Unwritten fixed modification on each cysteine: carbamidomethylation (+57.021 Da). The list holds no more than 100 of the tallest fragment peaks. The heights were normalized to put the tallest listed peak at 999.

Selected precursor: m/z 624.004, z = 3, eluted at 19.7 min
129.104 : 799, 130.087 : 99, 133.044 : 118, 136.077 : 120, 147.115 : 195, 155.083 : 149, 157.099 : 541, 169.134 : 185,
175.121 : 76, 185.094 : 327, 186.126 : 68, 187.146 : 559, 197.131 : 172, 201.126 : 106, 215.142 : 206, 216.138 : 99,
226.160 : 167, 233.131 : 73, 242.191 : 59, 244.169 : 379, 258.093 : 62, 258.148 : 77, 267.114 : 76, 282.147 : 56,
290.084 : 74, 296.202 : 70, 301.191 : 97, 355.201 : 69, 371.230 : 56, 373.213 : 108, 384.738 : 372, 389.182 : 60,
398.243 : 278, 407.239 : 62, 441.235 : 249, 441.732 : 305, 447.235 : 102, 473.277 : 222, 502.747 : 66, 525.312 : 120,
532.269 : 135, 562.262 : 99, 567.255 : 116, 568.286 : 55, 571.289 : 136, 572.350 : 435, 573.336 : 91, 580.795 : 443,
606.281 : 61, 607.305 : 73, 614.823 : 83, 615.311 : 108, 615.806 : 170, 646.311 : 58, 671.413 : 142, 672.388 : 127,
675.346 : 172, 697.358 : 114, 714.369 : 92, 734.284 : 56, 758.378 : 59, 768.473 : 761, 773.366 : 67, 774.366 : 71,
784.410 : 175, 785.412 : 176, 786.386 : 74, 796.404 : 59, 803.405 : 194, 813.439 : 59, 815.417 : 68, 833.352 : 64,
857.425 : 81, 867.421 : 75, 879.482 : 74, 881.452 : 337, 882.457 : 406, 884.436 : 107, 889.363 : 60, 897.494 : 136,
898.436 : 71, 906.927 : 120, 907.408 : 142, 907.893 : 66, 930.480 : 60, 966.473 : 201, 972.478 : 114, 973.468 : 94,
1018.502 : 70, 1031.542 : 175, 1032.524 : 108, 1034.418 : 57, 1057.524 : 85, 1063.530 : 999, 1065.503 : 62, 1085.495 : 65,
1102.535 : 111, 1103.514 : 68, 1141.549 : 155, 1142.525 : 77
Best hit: IKELNNTCEPVVTQPK (0.99)
Modifications: only the fixed ones
Calculated monoisotopic mass: 1868.9666 Da
Bonds covered: 10 of 15
Order taken from the database: I1-K2, L4-T7, T13-Q14
Peak assignments:
mz,ion
129.10,y1-H2O
130.09,y1-NH3
133.04,imm(C(cam))
147.12,y1
242.19,b2
244.17,y2
296.20,int(PVV)
355.20,y3-NH3
371.23,b3
384.74,y7++
407.24,b7++
473.28,y4
525.31,int(PVVTQ)
571.29,y10-NH3++
572.35,y5
671.41,y6
768.47,y7
796.40,b7-NH3
813.44,b7
879.48,y8-H2O
897.49,y8
973.47,b8
1057.52,y9
1085.50,b9-NH3
1102.54,b9
1141.55,y10-NH3

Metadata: The sample under study is from Homo sapiens. Protease used: trypsin. Instrument: Q Exactive; fragmentation: HCD.